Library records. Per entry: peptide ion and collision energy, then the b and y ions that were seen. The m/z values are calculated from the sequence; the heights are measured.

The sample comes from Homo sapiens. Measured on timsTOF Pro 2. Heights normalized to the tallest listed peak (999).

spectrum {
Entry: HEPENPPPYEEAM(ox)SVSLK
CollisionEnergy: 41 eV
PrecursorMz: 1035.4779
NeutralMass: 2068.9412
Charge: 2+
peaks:
267.109	705 [b2]
607.247	720 [b5]
880.444	147 [y8]
1061.469	925 [b9]
1390.591	793 [b12]
1463.709	999 [y13]
}

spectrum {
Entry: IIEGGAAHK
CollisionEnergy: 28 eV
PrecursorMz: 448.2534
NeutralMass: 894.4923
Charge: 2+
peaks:
227.175	93 [b2]
284.172	94 [y2]
355.209	139 [y3]
356.218	80 [b3]
426.246	73 [y4]
483.267	32 [y5]
540.289	363 [y6]
541.298	106 [b6]
669.331	999 [y7]
749.394	14 [b8]
782.416	239 [y8]
}

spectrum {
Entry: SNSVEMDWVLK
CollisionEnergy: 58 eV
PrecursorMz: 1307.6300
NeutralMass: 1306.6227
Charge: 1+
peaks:
289.114	666 [b3]
517.225	285 [b5]
545.345	999 [y4]
648.266	714 [b6]
660.372	131 [y5]
763.293	476 [b7]
791.412	738 [y6]
949.372	606 [b8]
1048.440	369 [b9]
1161.525	285 [b10]
}

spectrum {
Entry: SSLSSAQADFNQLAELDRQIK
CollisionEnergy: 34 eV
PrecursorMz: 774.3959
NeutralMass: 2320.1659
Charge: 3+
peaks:
260.197	305 [y2]
288.155	288 [b3]
375.187	718 [b4]
451.259	258 [y7 2+]
462.219	218 [b5]
486.777	178 [y8 2+]
533.257	141 [b6]
544.357	188 [y4]
659.383	188 [y5]
661.315	295 [b7]
664.370	258 [y11 2+]
732.352	258 [b8]
737.904	174 [y12 2+]
772.468	171 [y6]
795.418	392 [y13 2+]
830.936	422 [y14 2+]
847.379	40 [b9]
894.966	339 [y15 2+]
901.510	379 [y7]
930.484	459 [y16 2+]
972.547	104 [y8]
974.000	795 [y17 2+]
994.448	74 [b10]
1017.516	999 [y18 2+]
1074.058	402 [y19 2+]
1085.631	218 [y9]
1117.574	181 [y20 2+]
1213.690	114 [y10]
1236.549	235 [b12]
1327.733	77 [y11]
}

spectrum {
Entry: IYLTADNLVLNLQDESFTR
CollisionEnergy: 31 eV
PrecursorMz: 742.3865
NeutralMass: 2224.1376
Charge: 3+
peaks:
276.167	718 [y2]
277.155	444 [b2]
390.239	346 [b3]
423.235	209 [y3]
441.701	509 [y7 2+]
491.286	327 [b4]
498.243	372 [y8 2+]
510.267	516 [y4]
555.265	327 [y9 2+]
611.807	490 [y10 2+]
639.310	313 [y5]
661.341	294 [y11 2+]
677.350	379 [b6]
754.337	999 [y6]
791.393	144 [b7]
867.936	509 [y15 2+]
882.395	810 [y7]
904.477	575 [b8]
918.460	561 [y16 2+]
975.002	340 [y17 2+]
995.479	346 [y8]
1003.546	255 [b9]
1109.522	327 [y9]
1116.630	379 [b10]
1222.606	313 [y10]
1230.673	418 [b11]
1321.675	215 [y11]
}

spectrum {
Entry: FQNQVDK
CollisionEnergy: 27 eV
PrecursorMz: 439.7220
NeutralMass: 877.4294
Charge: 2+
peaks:
262.140	777 [y2]
276.134	462 [b2]
390.177	444 [b3]
489.267	490 [y4]
518.236	102 [b4]
603.310	657 [y5]
617.304	453 [b5]
731.368	999 [y6]
732.331	240 [b6]
}

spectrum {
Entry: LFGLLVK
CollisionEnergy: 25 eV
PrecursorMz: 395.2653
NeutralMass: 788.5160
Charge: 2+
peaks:
246.181	124 [y2]
318.181	374 [b3]
359.265	116 [y3]
431.265	136 [b4]
472.349	141 [y4]
529.371	639 [y5]
544.349	20 [b5]
676.439	999 [y6]
}

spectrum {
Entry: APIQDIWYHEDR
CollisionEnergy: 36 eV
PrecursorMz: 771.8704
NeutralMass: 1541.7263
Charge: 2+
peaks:
282.181	674 [b3]
290.146	364 [y2]
419.188	217 [y3]
525.267	403 [b5]
556.247	410 [y4]
638.351	178 [b6]
719.311	999 [y5]
824.430	310 [b7]
905.390	604 [y6]
987.493	325 [b8]
1018.474	349 [y7]
1133.501	496 [y8]
1261.560	85 [y9]
1374.644	77 [y10]
}

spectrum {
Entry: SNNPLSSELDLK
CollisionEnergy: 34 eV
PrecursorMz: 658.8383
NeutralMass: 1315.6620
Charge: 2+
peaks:
260.197	694 [y2]
316.125	141 [b3]
375.224	247 [y3]
413.178	764 [b4]
617.350	165 [y5]
704.383	787 [y6]
791.415	928 [y7]
829.369	787 [b8]
904.499	529 [y8]
942.453	153 [b9]
1001.551	999 [y9]
1115.594	141 [y10]
}

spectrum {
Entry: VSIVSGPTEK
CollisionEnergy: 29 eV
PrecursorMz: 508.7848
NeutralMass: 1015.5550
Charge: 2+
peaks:
276.155	951 [y2]
399.260	541 [b4]
474.256	963 [y4]
486.292	999 [b5]
531.277	626 [y5]
618.309	457 [y6]
717.378	265 [y7]
741.414	855 [b8]
830.462	819 [y8]
870.457	614 [b9]
917.494	590 [y9]
}

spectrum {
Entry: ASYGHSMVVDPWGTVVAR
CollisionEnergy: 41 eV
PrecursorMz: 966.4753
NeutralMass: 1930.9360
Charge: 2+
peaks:
516.220	635 [b5]
734.293	999 [b7]
833.361	541 [b8]
885.494	947 [y8]
932.429	489 [b9]
1047.456	614 [b10]
1099.589	572 [y10]
1329.698	333 [y12]
1416.730	375 [y13]
}

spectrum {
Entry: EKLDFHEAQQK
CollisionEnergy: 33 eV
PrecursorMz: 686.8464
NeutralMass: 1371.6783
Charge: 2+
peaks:
474.267	853 [y4]
603.310	775 [y5]
633.324	292 [b5]
740.369	517 [y6]
770.383	573 [b6]
887.437	651 [y7]
899.426	247 [b7]
970.463	146 [b8]
1002.464	730 [y8]
1098.521	999 [b9]
1115.548	112 [y9]
}